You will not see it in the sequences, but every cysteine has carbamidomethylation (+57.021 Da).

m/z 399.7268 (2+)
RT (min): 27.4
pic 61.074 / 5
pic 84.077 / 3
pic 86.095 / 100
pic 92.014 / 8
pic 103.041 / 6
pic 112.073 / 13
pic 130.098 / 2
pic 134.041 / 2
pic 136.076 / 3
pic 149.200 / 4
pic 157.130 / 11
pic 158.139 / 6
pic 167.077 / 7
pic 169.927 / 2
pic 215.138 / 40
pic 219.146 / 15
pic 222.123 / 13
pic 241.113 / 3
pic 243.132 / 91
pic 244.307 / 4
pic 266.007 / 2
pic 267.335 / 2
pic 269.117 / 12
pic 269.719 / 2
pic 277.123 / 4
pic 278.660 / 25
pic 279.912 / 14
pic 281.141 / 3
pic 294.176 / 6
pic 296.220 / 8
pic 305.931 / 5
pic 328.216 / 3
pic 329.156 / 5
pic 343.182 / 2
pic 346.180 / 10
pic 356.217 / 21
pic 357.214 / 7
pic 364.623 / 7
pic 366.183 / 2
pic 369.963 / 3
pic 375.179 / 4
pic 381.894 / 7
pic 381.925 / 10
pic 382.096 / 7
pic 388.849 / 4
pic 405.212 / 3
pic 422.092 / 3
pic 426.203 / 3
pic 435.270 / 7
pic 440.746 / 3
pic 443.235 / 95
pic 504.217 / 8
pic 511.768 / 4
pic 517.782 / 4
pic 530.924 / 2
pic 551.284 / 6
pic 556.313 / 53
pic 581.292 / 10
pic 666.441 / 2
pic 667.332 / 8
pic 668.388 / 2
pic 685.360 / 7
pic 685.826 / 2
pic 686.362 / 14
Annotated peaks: imm L/I 86.095 | a2 215.138 | y4²⁺ 222.123 | b2 243.132 | y5²⁺ 278.660 | a3 328.216 | y3-NH3 329.156 | y6²⁺ 343.182 | y3 346.180 | b3 356.217 | y4-NH3 426.203 | y4 443.235 | y5 556.313 | y6 685.360
What it could be:
  IEIPNGR (confidence 80%)
  something unlisted (confidence 20%)

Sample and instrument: The biological material was derived from Morus alba. Conditions of this sample: material: suspension culture cells; extract: total protein, phenol extraction, tryptic digest. Protease: trypsin. Data were collected with CID fragmentation on 6550 iFunnel Q-TOF LC/MS.